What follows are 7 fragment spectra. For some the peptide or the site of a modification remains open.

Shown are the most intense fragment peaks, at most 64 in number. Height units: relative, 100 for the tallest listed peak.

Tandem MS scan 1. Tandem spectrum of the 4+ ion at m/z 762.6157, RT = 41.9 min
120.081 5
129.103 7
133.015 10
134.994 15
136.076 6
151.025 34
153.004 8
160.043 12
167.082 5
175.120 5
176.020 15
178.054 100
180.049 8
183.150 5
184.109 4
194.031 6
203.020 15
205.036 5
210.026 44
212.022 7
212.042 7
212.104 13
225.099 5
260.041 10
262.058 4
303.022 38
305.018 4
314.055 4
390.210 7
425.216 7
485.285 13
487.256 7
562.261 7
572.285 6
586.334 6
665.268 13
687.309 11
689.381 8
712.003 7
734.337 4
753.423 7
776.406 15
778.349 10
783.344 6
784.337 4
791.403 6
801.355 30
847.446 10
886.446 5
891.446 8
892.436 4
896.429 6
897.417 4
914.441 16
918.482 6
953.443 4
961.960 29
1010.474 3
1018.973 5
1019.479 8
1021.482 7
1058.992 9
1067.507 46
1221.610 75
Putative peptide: HSTVFDNLPNPEDRKNYELLCGDNTR (0.99)
Mass error: +4.4 ppm
From protein: Serotransferrin (TF, Q29443)
Protein positions: 230-255
Neutral mass: 3046.434 Da
Fragment assignments:
120.081 5 imm F
129.103 7 ?
133.015 10 ?
134.994 15 ?
136.076 6 imm Y
151.025 34 ?
153.004 8 ?
160.043 12 ?
167.082 5 ?
175.120 5 y1
176.020 15 ?
178.054 100 ?
180.049 8 ?
183.150 5 ?
184.109 4 ?
194.031 6 ?
203.020 15 ?
205.036 5 ?
210.026 44 ?
212.022 7 ?
212.042 7 ?
212.104 13 ?
225.099 5 b2
260.041 10 ?
262.058 4 ?
303.022 38 ?
305.018 4 ?
314.055 4 ?
390.210 7 y3
425.216 7 b4
485.285 13 ?
487.256 7 ?
562.261 7 y5
572.285 6 b5
586.334 6 ?
665.268 13 y6
687.309 11 b6
689.381 8 ?
712.003 7 y18+++
734.337 4 ?
753.423 7 ?
776.406 15 ?
778.349 10 y7
783.344 6 b7-H2O
784.337 4 b7-NH3
791.403 6 y13++
801.355 30 b7
847.446 10 ?
886.446 5 a8
891.446 8 y8
892.436 4 ?
896.429 6 b8-H2O
897.417 4 b8-NH3
914.441 16 b8
918.482 6 ?
953.443 4 y16-NH3++
961.960 29 y16++
1010.474 3 y17-NH3++
1018.973 5 y17++
1019.479 8 y17++ 13C
1021.482 7 ?
1058.992 9 y18-NH3++
1067.507 46 y18++
1221.610 75 ?

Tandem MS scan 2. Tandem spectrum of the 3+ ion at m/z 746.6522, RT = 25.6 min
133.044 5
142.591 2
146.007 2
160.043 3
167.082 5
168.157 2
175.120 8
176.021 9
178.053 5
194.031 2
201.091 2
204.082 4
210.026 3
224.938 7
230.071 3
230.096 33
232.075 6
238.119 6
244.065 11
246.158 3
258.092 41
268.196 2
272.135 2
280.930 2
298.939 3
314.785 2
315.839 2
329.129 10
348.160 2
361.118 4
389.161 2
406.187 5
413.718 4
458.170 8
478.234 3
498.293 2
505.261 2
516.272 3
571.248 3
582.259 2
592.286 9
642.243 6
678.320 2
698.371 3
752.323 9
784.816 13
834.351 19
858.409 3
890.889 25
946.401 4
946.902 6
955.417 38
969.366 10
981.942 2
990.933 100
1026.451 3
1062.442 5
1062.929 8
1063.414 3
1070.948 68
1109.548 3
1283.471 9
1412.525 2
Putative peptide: PC[Carbamidomethyl]AELVREPGC[Carbamidomethyl]GC[Carbamidomethyl]C[Carbamidomethyl]SVC[Carbamidomethyl]AR (0.99)
Mass error: +3.5 ppm
From protein: Insulin-like growth factor-binding protein 2 (IGFBP2, P18065)
Protein positions: 74-92
Neutral mass: 2236.935 Da
Fragment assignments:
133.044 5 imm C(cam)
142.591 2 ?
146.007 2 ?
160.043 3 ?
167.082 5 ?
168.157 2 ?
175.120 8 y1
176.021 9 ?
178.053 5 ?
194.031 2 ?
201.091 2 ?
204.082 4 internal-C[Carbamidomethyl]A-CO
210.026 3 ?
224.938 7 ?
230.071 3 ?
230.096 33 a2
232.075 6 internal-C[Carbamidomethyl]A
238.119 6 ?
244.065 11 ?
246.158 3 y2
258.092 41 b2
268.196 2 ?
272.135 2 ?
280.930 2 ?
298.939 3 ?
314.785 2 ?
315.839 2 ?
329.129 10 b3
348.160 2 ?
361.118 4 internal-C[Carbamidomethyl]AE
389.161 2 y3-NH3
406.187 5 y3
413.718 4 b7++
458.170 8 b4
478.234 3 b8++
498.293 2 ?
505.261 2 y4
516.272 3 ?
571.248 3 b5
582.259 2 ?
592.286 9 y5
642.243 6 y11++
678.320 2 ?
698.371 3 ?
752.323 9 y6
784.816 13 y13++
834.351 19 y14++
858.409 3 ?
890.889 25 y15++
946.401 4 y16-H2O++
946.902 6 y16-NH3++
955.417 38 y16++
969.366 10 y8
981.942 2 y17-H2O++
990.933 100 y17++
1026.451 3 ?
1062.442 5 y18-NH3++
1062.929 8 ?
1063.414 3 ?
1070.948 68 y18++
1109.548 3 b10
1283.471 9 y11
1412.525 2 y12

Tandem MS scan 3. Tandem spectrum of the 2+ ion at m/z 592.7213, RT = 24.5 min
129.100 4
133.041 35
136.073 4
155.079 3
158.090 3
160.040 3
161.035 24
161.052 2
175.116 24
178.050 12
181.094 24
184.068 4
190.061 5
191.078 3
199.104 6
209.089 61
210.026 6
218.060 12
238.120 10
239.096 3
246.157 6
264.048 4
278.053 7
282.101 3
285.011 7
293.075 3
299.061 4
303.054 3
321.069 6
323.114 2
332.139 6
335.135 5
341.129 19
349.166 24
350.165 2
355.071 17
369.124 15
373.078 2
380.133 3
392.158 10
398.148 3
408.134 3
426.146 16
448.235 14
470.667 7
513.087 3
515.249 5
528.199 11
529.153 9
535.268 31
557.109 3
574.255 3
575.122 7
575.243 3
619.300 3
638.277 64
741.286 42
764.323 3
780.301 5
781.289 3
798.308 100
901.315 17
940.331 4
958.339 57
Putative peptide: EPGCGCCSVCAR (0.99)
Mass error: +3.2 ppm
From protein: Insulin-like growth factor-binding protein 2 (IGFBP2, P18065)
Protein positions: 81-92
Neutral mass: 1183.428 Da
Fragment assignments:
129.100 4 ?
133.041 35 ?
136.073 4 ?
155.079 3 ?
158.090 3 ?
160.040 3 ?
161.035 24 ?
161.052 2 ?
175.116 24 ?
178.050 12 ?
181.094 24 ?
184.068 4 ?
190.061 5 ?
191.078 3 ?
199.104 6 ?
209.089 61 ?
210.026 6 ?
218.060 12 internal-GCG
238.120 10 ?
239.096 3 ?
246.157 6 y2
264.048 4 internal-CGC
278.053 7 ?
282.101 3 ?
285.011 7 ?
293.075 3 ?
299.061 4 ?
303.054 3 ?
321.069 6 internal-GCGC
323.114 2 ?
332.139 6 y3-NH3
335.135 5 ?
341.129 19 ?
349.166 24 y3
350.165 2 ?
355.071 17 ?
369.124 15 b4-H2O
373.078 2 ?
380.133 3 ?
392.158 10 ?
398.148 3 ?
408.134 3 ?
426.146 16 b5-H2O
448.235 14 y4
470.667 7 y10-H2O++
513.087 3 ?
515.249 5 ?
528.199 11 y11++
529.153 9 b6-H2O
535.268 31 y5
557.109 3 ?
574.255 3 ?
575.122 7 ?
575.243 3 ?
619.300 3 ?
638.277 64 y6
741.286 42 y7
764.323 3 ?
780.301 5 y8-H2O
781.289 3 y8-NH3
798.308 100 y8
901.315 17 y9
940.331 4 y10-H2O
958.339 57 y10

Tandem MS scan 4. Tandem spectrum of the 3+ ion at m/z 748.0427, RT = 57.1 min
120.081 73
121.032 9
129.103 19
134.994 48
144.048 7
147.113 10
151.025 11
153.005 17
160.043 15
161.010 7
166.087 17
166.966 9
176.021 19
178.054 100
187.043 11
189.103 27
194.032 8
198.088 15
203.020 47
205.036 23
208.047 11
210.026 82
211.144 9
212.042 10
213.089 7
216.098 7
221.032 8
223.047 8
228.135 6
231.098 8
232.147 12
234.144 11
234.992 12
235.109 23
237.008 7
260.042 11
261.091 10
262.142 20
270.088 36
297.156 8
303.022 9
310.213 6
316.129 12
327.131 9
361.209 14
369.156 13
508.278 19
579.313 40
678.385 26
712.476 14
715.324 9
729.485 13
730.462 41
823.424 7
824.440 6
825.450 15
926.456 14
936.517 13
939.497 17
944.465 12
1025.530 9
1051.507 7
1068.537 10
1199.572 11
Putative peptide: [Carbamyl]-ATEEQLKTVMENFVAFVDK (0.85); alternatively anything else (0.15)
Mass error: +3.4 ppm
From protein: Albumin (ALB, P02769)
Protein positions: 562-580
Neutral mass: 2241.106 Da
Fragment assignments:
120.081 73 imm F
121.032 9 ?
129.103 19 y1-H2O
134.994 48 ?
144.048 7 ?
147.113 10 y1
151.025 11 ?
153.005 17 ?
160.043 15 ?
161.010 7 ?
166.087 17 ?
166.966 9 ?
176.021 19 ?
178.054 100 ?
187.043 11 ?
189.103 27 ?
194.032 8 ?
198.088 15 b2-H2O
203.020 47 ?
205.036 23 ?
208.047 11 ?
210.026 82 ?
211.144 9 ?
212.042 10 ?
213.089 7 ?
216.098 7 b2
221.032 8 ?
223.047 8 ?
228.135 6 ?
231.098 8 ?
232.147 12 ?
234.144 11 ?
234.992 12 ?
235.109 23 ?
237.008 7 ?
260.042 11 ?
261.091 10 ?
262.142 20 y2
270.088 36 ?
297.156 8 ?
303.022 9 ?
310.213 6 ?
316.129 12 ?
327.131 9 b3-H2O
361.209 14 y3
369.156 13 ?
508.278 19 y4
579.313 40 y5
678.385 26 y6
712.476 14 ?
715.324 9 b6
729.485 13 ?
730.462 41 ?
823.424 7 ?
824.440 6 ?
825.450 15 y7
926.456 14 b8-H2O
936.517 13 ?
939.497 17 y8
944.465 12 b8
1025.530 9 b9-H2O
1051.507 7 y9-NH3
1068.537 10 y9
1199.572 11 y10

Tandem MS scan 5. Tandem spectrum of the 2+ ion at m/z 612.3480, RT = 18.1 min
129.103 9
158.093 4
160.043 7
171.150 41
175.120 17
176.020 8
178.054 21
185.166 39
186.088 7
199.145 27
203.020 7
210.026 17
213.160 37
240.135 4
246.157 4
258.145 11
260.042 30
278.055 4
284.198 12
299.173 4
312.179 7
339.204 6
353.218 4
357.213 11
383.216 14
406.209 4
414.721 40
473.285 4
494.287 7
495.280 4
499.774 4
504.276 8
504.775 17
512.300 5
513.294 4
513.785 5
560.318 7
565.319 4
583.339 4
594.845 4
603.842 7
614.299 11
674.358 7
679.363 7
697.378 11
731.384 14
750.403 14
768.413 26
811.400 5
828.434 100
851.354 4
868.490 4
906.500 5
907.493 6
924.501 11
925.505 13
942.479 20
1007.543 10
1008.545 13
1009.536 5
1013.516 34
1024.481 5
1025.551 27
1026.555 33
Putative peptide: no confident match
Neutral mass: 1222.681 Da

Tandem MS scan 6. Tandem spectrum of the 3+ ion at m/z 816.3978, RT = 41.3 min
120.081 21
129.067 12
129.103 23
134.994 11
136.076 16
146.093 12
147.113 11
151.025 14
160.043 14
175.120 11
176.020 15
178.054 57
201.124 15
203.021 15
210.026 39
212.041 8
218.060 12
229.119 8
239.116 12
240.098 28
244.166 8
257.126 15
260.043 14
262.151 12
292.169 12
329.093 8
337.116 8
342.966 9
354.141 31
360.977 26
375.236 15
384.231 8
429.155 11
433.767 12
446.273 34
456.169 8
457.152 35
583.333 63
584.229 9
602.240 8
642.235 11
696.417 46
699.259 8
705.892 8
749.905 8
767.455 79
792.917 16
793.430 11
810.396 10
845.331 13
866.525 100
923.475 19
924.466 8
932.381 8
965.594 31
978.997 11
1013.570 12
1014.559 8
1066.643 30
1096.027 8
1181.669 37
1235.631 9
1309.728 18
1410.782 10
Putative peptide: QQNCQGGFSSTQDTVVALHALSR (0.99)
Mass error: +2.3 ppm
From protein: Alpha-2-macroglobulin (A2M, Q7SIH1)
Protein positions: 1278-1300
Neutral mass: 2446.172 Da
Fragment assignments:
120.081 21 imm F
129.067 12 ?
129.103 23 ?
134.994 11 ?
136.076 16 ?
146.093 12 ?
147.113 11 ?
151.025 14 ?
160.043 14 ?
175.120 11 y1
176.020 15 ?
178.054 57 ?
201.124 15 internal-TV
203.021 15 ?
210.026 39 ?
212.041 8 ?
218.060 12 internal-NC
229.119 8 ?
239.116 12 b2-H2O
240.098 28 b2-NH3
244.166 8 ?
257.126 15 b2
260.043 14 ?
262.151 12 y2
292.169 12 y5++
329.093 8 ?
337.116 8 ?
342.966 9 ?
354.141 31 b3-NH3
360.977 26 ?
375.236 15 y3
384.231 8 y7++
429.155 11 ?
433.767 12 y8++
446.273 34 y4
456.169 8 b4-H2O
457.152 35 b4-NH3
583.333 63 y5
584.229 9 b5-H2O
602.240 8 b5
642.235 11 b6-NH3
696.417 46 y6
699.259 8 b7-NH3
705.892 8 y13++
749.905 8 ?
767.455 79 y7
792.917 16 y15++
793.430 11 ?
810.396 10 precursor-H2O+++
845.331 13 b8-H2O
866.525 100 y8
923.475 19 y18++
924.466 8 ?
932.381 8 b9-H2O
965.594 31 y9
978.997 11 y19-NH3++
1013.570 12 ?
1014.559 8 ?
1066.643 30 y10
1096.027 8 y21++
1181.669 37 y11
1235.631 9 ?
1309.728 18 y12
1410.782 10 y13

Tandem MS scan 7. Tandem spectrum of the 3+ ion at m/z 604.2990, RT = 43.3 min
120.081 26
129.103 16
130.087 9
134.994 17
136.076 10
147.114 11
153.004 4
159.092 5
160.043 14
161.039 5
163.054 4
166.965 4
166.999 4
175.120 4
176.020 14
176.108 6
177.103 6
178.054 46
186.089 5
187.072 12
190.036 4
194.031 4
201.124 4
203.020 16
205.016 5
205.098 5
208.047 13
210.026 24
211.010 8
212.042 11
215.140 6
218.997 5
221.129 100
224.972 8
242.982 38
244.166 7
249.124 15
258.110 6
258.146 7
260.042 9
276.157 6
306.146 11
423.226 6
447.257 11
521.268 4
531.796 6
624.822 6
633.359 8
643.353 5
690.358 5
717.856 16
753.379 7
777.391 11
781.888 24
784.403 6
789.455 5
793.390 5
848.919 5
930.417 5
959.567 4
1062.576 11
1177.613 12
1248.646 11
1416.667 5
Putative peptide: TFGAGEADCGLRPLFEK (0.99)
Mass error: +1.8 ppm
From protein: Prothrombin (F2, P00735)
Protein positions: 331-347
Neutral mass: 1809.875 Da
Fragment assignments:
120.081 26 imm F
129.103 16 y1-H2O
130.087 9 y1-NH3
134.994 17 ?
136.076 10 ?
147.114 11 y1
153.004 4 ?
159.092 5 ?
160.043 14 ?
161.039 5 internal-CG
163.054 4 ?
166.965 4 ?
166.999 4 ?
175.120 4 ?
176.020 14 ?
176.108 6 ?
177.103 6 internal-FG-CO
178.054 46 ?
186.089 5 internal-GAG
187.072 12 internal-GE
190.036 4 ?
194.031 4 ?
201.124 4 ?
203.020 16 ?
205.016 5 ?
205.098 5 internal-FG
208.047 13 ?
210.026 24 ?
211.010 8 ?
212.042 11 ?
215.140 6 ?
218.997 5 ?
221.129 100 a2
224.972 8 ?
242.982 38 ?
244.166 7 ?
249.124 15 b2
258.110 6 internal-AGE
258.146 7 y2-H2O
260.042 9 ?
276.157 6 y2
306.146 11 b3
423.226 6 y3
447.257 11 ?
521.268 4 ?
531.796 6 y9++
624.822 6 y11++
633.359 8 y5
643.353 5 ?
690.358 5 ?
717.856 16 y13++
753.379 7 y14++
777.391 11 ?
781.888 24 y15++
784.403 6 ?
789.455 5 y6
793.390 5 ?
848.919 5 ?
930.417 5 ?
959.567 4 y8
1062.576 11 y9
1177.613 12 y10
1248.646 11 y11
1416.667 5 ?

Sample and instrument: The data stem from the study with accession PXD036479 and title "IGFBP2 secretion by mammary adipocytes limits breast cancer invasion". Sampled organism(s): Homo sapiens. The study asks how IGFBP2 secreted by breast adipocytes limits breast cancer invasion. To find IGFBP2 binding partners, MDA-MB-231 cells were incubated with fibroblast-conditioned medium containing IGFBP2-Clover or recombinant GFP as control, and the medium was cross-linked and GFP-trap immunoprecipitated for label-free proteomics. Experimental condition: material: conditioned medium; extract: GFP-trap immunoprecipitation after DTBP cross-linking. The proteins underwent trypsin digestion. Fragmentation by HCD; spectra measured on Q Exactive HF.